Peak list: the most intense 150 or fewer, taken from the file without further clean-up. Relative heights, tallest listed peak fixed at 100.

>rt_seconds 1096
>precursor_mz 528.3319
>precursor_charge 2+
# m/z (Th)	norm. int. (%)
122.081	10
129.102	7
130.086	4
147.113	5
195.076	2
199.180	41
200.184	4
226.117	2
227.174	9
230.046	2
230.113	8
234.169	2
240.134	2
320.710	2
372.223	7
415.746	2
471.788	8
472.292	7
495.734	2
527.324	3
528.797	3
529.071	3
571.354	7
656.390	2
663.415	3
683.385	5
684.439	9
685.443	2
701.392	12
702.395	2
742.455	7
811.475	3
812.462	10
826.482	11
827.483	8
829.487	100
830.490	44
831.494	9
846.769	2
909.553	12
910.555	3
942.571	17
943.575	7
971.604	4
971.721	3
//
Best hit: LISTRLPQK
Confidence: 0.99
Mods: none
Calculated monoisotopic mass: 1054.6499 Da
Error: -0.6 ppm
Taxon: Spironucleus salmonicida
Neutral mass: 1054.649 Da
Assigned peaks: 129.102 is y1-H2O+, 130.086 is y1-NH3+, 147.113 is y1+, 199.180 is a2+, 200.184 is a2+ isotope, 226.117 is int PQ, 227.174 is b2+, 372.223 is y3+, 471.788 is y8++, 472.292 is y8++ isotope, 571.354 is b5+, 684.439 is b6+, 685.443 is b6+ isotope, 742.455 is y6+, 811.475 is y7-H2O+, 812.462 is y7-NH3+, 829.487 is y7+, 830.490 is y7+ isotope, 831.494 is y7+ 2nd isotope, 909.553 is b8+, 910.555 is b8+ isotope, 942.571 is y8+, 943.575 is y8+ isotope

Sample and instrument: Organism(s): Spironucleus salmonicida. Conditions of this sample: extract: native anti-HA co-immunoprecipitation eluate. Proteins were digested with trypsin. Which instrument? Orbitrap Fusion Lumos.